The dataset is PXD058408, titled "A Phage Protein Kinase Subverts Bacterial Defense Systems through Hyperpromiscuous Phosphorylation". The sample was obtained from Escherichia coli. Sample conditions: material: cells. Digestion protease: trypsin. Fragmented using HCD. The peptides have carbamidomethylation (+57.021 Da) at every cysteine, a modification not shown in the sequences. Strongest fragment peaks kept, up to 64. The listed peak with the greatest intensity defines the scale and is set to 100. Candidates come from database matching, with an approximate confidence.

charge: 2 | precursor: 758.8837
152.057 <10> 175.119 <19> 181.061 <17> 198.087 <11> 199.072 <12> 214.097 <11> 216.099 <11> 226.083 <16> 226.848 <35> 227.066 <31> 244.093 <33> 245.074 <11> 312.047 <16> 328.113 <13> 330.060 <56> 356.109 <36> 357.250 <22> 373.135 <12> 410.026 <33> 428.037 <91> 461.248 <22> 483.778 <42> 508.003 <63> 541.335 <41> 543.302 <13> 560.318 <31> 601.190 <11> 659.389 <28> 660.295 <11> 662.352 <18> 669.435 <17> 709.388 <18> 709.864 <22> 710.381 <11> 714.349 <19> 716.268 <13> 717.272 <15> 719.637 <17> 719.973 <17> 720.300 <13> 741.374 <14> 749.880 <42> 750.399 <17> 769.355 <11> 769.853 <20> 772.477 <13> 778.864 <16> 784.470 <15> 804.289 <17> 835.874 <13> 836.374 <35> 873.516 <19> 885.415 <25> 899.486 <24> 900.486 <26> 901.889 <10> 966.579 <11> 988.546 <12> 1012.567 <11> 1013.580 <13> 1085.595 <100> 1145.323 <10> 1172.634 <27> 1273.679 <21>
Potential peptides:
- QDTSPDTLVVTANR - very strong, 99%
Chemical formula: C62H105N19O25
Calculated monoisotopic mass: 1515.7529 Da
Mass error: -0.0 ppm
Bond coverage: 10 of 13
Taxon: Escherichia coli
Neutral mass: 1515.753 Da
Cleavage: one end was not made by the enzyme
Peak labels: 175.119 is y1, 216.099 is a2, 226.083 is b2-H2O, 227.066 is b2-NH3, 244.093 is b2, 328.113 is b3-NH3, 461.248 is y4, 543.302 is y10^2, 560.318 is y5, 659.389 is y6, 749.880 is precursor-H2O^2, 772.477 is y7, 873.516 is y8, 988.546 is y9, 1085.595 is y10, 1172.634 is y11, 1273.679 is y12